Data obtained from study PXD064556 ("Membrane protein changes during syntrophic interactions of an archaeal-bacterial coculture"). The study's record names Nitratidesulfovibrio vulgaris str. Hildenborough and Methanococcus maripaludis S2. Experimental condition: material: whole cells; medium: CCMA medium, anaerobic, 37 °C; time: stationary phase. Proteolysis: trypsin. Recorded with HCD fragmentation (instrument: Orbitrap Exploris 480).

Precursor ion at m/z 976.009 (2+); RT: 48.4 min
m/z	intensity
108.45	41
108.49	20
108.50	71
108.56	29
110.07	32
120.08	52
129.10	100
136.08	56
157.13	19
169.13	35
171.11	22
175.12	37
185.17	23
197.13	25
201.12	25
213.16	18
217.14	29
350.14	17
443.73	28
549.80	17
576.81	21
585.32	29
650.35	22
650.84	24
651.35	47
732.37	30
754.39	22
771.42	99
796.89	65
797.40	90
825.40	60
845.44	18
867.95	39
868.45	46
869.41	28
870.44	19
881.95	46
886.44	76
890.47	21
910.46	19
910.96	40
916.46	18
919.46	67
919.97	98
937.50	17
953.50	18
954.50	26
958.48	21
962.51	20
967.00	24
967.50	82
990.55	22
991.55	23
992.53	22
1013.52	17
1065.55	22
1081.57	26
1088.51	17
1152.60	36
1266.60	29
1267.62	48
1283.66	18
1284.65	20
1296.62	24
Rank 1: RRETLDDLVAMYEGLGL, 99%
Modifications: none
Matched intensity: 46%
Backbone bonds with an ion: 10 of 16
Species: Nitratidesulfovibrio vulgaris
Explained peaks:
Imm-Y	136.08
y2-H2O	171.11
internal YEG	350.14
b9^2	549.80
b10-NH3^2	576.81
b10^2	585.32
b11^2	650.84
y6	651.35
b12^2	732.37
b6-NH3	754.39
b6	771.42
b13^2	796.89
b13^2 iso1	797.40
b14^2	825.40
b7-H2O	868.45
b7-NH3	869.41
b15^2	881.95
b7	886.44
b16^2	910.46
b16^2 iso1	910.96
parent-H2O^2	967.00
parent-NH3^2	967.50
b9-NH3	1081.57
b10-NH3	1152.60
b11-NH3	1283.66